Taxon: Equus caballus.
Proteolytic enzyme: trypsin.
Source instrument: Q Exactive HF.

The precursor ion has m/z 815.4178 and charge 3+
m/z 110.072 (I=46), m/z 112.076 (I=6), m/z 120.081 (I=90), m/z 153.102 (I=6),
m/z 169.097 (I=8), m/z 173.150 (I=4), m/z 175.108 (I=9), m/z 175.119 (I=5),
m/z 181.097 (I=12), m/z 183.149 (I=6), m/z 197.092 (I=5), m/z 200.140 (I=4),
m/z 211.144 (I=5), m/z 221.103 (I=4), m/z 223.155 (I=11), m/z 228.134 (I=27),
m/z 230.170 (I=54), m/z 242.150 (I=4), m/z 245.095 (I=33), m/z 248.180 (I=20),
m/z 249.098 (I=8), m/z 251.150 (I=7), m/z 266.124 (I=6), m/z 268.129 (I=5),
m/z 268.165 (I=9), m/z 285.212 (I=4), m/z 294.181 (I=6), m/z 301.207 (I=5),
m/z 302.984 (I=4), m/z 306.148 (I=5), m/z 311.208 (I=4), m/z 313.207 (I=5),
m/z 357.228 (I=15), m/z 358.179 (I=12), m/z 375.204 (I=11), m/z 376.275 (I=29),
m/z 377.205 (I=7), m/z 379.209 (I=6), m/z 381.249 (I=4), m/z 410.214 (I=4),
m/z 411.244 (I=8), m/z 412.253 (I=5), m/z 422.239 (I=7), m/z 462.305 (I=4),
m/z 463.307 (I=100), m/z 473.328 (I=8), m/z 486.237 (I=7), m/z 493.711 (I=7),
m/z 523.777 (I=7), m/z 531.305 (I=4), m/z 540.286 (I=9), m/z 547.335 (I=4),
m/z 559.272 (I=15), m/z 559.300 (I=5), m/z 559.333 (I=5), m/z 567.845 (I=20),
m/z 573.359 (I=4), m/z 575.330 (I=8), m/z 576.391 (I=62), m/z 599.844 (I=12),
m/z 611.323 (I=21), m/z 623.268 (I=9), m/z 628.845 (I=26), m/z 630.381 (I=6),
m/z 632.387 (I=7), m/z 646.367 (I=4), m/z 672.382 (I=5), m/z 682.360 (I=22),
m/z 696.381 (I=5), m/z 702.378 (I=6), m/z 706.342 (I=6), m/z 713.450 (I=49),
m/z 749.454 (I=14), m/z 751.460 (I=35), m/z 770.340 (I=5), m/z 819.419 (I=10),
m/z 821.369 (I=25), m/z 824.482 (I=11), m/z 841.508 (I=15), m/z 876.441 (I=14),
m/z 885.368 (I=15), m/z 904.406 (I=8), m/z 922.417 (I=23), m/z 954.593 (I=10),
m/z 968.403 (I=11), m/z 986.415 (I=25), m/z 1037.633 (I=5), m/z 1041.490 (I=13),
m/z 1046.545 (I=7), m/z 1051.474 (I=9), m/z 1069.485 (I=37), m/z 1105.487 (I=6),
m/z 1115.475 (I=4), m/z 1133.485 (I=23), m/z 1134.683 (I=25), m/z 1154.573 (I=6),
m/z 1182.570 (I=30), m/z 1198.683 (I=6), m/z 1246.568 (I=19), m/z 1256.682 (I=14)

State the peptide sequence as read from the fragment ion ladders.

Converting the precursor at m/z 815.4178 (3+) to neutral mass gives 2443.232 Da.

y ions in order from the C-terminus, measured from water plus a proton (19.018):
y1 376.275: +357.257 = K(+229.16)
y2 463.307: +87.032 = S
y3 576.391: +113.084 = L/I
y4 713.450: +137.059 = H
y5 841.508: +128.058 = Q
y6 954.593: +113.085 = L/I
y8 1198.683: +244.090 = tentatively M(+15.99) + P, order unknown
End of the y ladder to MH+: 1245.56 = residues not identified by this step

For the b series, read from the N-terminus and start from a proton (1.007):
b1 377.205: +376.198 = M(+15.99) with the terminal +229.16
b3 623.268: +246.063 = tentatively D + M, order unknown
b4 770.340: +147.072 = F
b5 885.368: +115.028 = D
b6 986.415: +101.047 = T
b7 1133.485: +147.070 = F
b8 1246.568: +113.083 = L/I

Reading, N- to C-terminus: [TMT6plex]-M[Oxidation][gap 246.063]FDTFL[gap 244.090]LQHLSK[TMT6plex] (unresolved stretches are given as masses). I and L are not distinguished.

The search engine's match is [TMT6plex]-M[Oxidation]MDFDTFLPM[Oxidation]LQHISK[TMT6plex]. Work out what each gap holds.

- MD: calculated 246.067, observed 246.063
- PM[Oxidation]: calculated 244.088, observed 244.090
The peptide's calculated mass is 2443.236 Da.

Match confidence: 90%
Next best: [TMT6plex]-MM[Oxidation]DFDTFLPM[Oxidation]LQHISK[TMT6plex] - 10%
Annotated peaks for the first candidate: y1 +K[TMT6plex] (376.275) | y2 +S (463.307) | y3 +I (576.391) | y4 +H (713.450) | y4^2+ (357.228) | y5 +Q (841.508) | y6 +L (954.593) | y8 +PM[Oxidation] (1198.683) | y8^2+ (599.844) | b1 +[TMT6plex]-M[Oxidation] (377.205) | b3 +MD (623.268) | b4 +F (770.340) | b5 +D (885.368) | b6 +T (986.415) | b7 +F (1133.485) | b8 +L (1246.568) | y2-H2O^2+ (223.155) | y5-NH3 (824.482) | y5-H2O^2+ (412.253) | y7-CH4SO (1037.633) | y8-CH4SO (1134.683) | y8-CH4SO^2+ (567.845) | b3-CH4SO (559.272) | b4-CH4SO (706.342) | b5-CH4SO (821.369) | b6-CH4SO (922.417) | b6-H2O (968.403) | b7-CH4SO (1069.485) | b7-H2O (1115.475) | b8-CH4SO (1182.570) | a7 (1105.487) | internal LP-CO (183.149) | internal LP (211.144) | internal LQ (242.150) | internal PM[Oxidation] (245.095) | internal HI (251.150) | internal QH (266.124) | internal LPM[Oxidation] (358.179) | internal LQH (379.209) | internal PM[Oxidation]LQ (486.237) | imm. H (110.072) | imm. F (120.081) | cleaved tag (230.170)